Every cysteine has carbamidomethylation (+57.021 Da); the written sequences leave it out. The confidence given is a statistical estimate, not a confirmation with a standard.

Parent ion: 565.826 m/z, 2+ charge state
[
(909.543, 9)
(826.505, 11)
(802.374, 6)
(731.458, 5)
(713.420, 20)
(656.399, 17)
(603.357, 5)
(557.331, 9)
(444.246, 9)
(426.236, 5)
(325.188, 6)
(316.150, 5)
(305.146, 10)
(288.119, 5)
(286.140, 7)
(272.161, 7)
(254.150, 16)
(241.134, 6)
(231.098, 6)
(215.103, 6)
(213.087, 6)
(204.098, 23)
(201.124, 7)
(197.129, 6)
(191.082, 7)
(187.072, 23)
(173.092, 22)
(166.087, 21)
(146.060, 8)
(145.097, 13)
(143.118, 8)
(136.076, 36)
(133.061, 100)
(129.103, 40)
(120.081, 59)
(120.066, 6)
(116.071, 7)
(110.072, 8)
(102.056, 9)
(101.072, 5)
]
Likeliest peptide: KSLDLVGITAN
Conf.: very high, 99%
Modifications: none | Share of listed intensity explained: 53% | Residues the ladder does not order: K1-D4
Fragment annotation: 133.061 -> y1+, 204.098 -> y2+, 305.146 -> y3+, 444.246 -> b4+, 557.331 -> b5+, 656.399 -> b6+, 713.420 -> b7+, 826.505 -> b8+, 187.072 -> y2-NH3+, 288.119 -> y3-NH3+, 426.236 -> b4-H2O+, 909.543 -> b9-H2O+, 145.097 -> TA-CO internal, 173.092 -> TA internal, 201.124 -> SL internal, 254.150 -> GIT-H2O internal, 272.161 -> GIT internal, 316.150 -> SLD internal

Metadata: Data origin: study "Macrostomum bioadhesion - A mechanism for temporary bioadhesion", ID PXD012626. Organism of origin: Macrostomum lignano. Recorded for this sample: strain: DV1; material: tail tissue; extract: deglycosylated. Protein cleavage by Lys-N. Instrument: Q Exactive, HCD.